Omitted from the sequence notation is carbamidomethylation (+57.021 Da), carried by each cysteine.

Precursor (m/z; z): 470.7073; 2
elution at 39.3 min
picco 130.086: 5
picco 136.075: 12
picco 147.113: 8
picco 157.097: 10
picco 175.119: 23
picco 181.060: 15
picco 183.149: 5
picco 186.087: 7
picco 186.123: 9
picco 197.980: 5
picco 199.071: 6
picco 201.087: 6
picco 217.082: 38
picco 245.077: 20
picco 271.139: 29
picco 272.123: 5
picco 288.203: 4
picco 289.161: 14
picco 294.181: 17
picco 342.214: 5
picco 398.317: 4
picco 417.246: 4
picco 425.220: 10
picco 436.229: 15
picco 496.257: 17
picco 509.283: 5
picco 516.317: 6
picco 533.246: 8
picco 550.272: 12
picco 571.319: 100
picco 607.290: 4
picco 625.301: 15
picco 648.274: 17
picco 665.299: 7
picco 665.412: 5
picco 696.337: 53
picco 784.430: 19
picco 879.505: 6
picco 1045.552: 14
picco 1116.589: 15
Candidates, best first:
- DEAEAMFK | 99%
Molecular formula: C40H61N9O15S | Theoretical neutral mass: 939.4008 Da | Precursor mass error: -0.8 ppm | Intensity explained: 33% | Bonds covered: 6 of 7 | From protein: EF-hand domain-containing protein (A0A5K4FCA5) | Location: 332-339 | Taxon: Schistosoma mansoni
Peak labels:
m/z 130.086: y1-NH3
m/z 147.113: y1
m/z 217.082: a2
m/z 245.077: b2
m/z 272.123: internal AEA
m/z 294.181: y2
m/z 425.220: y3
m/z 496.257: y4
m/z 607.290: y5-H2O
m/z 625.301: y5
m/z 696.337: y6
Looks chimeric with: ANEHLNRPLAVDNFNR, 4+, precursor 470.74. Ions: y1 175.119, b2 186.087, y2 289.161, y3 436.229, y4 550.272, y5 665.299, b9 1045.552, b10 1116.589

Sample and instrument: Sample from Schistosoma mansoni. Recorded for this sample: material: esophageal fragment of adult worm; time: adult, 45 days after mouse infection. The enzyme used for digestion was trypsin. Run on Q Exactive HF.